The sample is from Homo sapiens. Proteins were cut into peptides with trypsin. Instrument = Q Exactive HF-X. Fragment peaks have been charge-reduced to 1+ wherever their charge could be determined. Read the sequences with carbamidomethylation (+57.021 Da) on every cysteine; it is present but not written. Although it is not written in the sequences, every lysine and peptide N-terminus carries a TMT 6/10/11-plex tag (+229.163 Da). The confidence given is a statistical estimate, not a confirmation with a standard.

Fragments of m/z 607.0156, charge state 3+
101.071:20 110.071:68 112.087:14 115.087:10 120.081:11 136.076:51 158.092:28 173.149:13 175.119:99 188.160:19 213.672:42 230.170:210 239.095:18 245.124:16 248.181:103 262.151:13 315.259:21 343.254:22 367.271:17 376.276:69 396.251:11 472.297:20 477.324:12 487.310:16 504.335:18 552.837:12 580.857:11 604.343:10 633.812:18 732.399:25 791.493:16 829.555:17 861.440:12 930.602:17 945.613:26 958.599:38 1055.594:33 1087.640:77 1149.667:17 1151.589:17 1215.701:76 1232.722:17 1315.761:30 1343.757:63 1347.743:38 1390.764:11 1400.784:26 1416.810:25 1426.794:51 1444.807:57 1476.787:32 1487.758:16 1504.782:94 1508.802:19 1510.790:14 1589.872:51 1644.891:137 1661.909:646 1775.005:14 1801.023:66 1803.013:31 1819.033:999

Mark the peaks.
y1 175.119; y2 262.151; y5 604.343; y6 732.399; y7 861.440; y9 1347.743; y10 1476.787; b1 343.254; b2 472.297; b3 829.555; b4 958.599; b5 1087.640; b6 1215.701; b7 1343.757; b8 1444.807; y1-NH3 158.092; y2-NH3 245.124; b8-H2O 1426.794; a1 315.259; a4 930.602; a7 1315.761; a8 1416.810; precursor 1819.033; Q immonium 101.071; R-NH3 immonium 112.087; tag ion 230.170

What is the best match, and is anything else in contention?
LEKEEQQTLSR
Reliability: 99%

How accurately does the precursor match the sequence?
Expected m/z 607.0157; deviation -0.2 ppm.